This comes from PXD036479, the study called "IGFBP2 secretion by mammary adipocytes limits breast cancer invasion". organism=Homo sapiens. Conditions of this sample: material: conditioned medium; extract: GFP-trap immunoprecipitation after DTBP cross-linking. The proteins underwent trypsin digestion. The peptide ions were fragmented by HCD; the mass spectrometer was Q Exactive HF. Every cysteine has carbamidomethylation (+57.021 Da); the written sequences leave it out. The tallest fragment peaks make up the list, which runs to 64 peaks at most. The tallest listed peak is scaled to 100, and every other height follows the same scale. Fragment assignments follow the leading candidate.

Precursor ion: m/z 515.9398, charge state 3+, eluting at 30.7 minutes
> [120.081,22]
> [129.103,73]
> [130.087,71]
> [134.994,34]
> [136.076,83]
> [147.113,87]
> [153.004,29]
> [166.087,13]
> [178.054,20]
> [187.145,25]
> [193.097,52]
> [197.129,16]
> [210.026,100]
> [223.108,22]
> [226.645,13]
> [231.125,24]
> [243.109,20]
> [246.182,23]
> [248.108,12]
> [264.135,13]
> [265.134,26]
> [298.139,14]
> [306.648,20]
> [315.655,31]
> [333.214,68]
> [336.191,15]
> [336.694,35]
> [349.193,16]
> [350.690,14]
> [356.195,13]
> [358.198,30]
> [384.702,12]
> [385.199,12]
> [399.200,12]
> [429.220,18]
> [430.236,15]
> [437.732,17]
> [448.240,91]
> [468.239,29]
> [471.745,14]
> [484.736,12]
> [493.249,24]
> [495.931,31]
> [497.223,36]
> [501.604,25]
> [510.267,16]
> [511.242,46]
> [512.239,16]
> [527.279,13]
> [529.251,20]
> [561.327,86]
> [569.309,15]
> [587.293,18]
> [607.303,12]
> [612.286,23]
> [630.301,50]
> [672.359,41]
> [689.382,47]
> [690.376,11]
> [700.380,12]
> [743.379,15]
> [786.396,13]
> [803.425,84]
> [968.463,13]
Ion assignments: 448.24 (y4), 147.11 (y1), 561.33 (y5), 803.43 (y7), 136.08 (imm Y), 129.10 (y1-H2O), 130.09 (y1-NH3), 333.21 (y3), 630.30 (b5), 689.38 (y6), 511.24 (b4-H2O), 672.36 (y6-NH3), 315.66 (b5++), 265.13 (b4++), 493.25 (b8++), 246.18 (y2), 612.29 (b5-H2O), 529.25 (b4), 306.65 (b5-H2O++), 243.11 (internal-NQ), 429.22 (b7++), 510.27 (p-NH3+++), 743.38 (b6), 336.19 (y6-H2O++), 569.31 (y10-NH3++), 430.24 (y4-H2O), 356.20 (internal-LNQ), 786.40 (y7-NH3), 968.46 (b8-NH3), 484.74 (b8-NH3++), 607.30 (b10++)
Top candidate: (carb)-GYKHTLNQIDSVK (confidence 85%) or none of these (confidence 15%)
PTMs: carbamylation on the N-terminus; Chemical formula: C67H108N20O22; Mass error: +1.9 ppm; Matched intensity: 61%; Backbone bonds with an ion: 9 of 12; Organism: Bos taurus; Precursor neutral mass: 1544.798 Da